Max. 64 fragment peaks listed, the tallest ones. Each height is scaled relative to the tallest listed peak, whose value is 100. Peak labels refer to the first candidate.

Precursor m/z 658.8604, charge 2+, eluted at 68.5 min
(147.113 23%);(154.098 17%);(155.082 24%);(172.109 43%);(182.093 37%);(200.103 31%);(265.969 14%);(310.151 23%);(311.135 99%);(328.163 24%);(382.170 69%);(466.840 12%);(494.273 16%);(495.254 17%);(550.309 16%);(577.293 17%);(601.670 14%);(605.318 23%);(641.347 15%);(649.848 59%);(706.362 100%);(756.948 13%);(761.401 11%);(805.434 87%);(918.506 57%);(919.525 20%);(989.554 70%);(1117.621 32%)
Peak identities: {"y1 +K": 147.113, "y5": 605.318, "y6 +T": 706.362, "y7 +V": 805.434, "y8 +L": 918.506, "y9 +A": 989.554, "y10 +Q": 1117.621, "b2 +QA": 200.103, "b3 +Q": 328.163, "y10-H2O^2": 550.309, "b2-H2O": 182.093, "b3-H2O": 310.151, "b3-NH3": 311.135, "b4-NH3": 382.170, "b5-H2O": 494.273, "b5-NH3": 495.254, "a2": 172.109, "precursor-H2O^2": 649.848}
Proposed sequence: QAQALVTSELEK
ID confidence: 99%
PTMs: none; Formula: C56H97N15O21; Bond coverage: 7 of 11; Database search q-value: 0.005; Organism: Homo sapiens; Observed mass: 1315.706 Da; Termini: one end was not made by the enzyme

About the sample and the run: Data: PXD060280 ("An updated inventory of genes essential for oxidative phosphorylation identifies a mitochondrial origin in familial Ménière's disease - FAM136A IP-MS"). Organism(s): Homo sapiens. Protease for the digest: trypsin. Acquisition details: instrument Orbitrap Exploris 480, fragmentation HCD.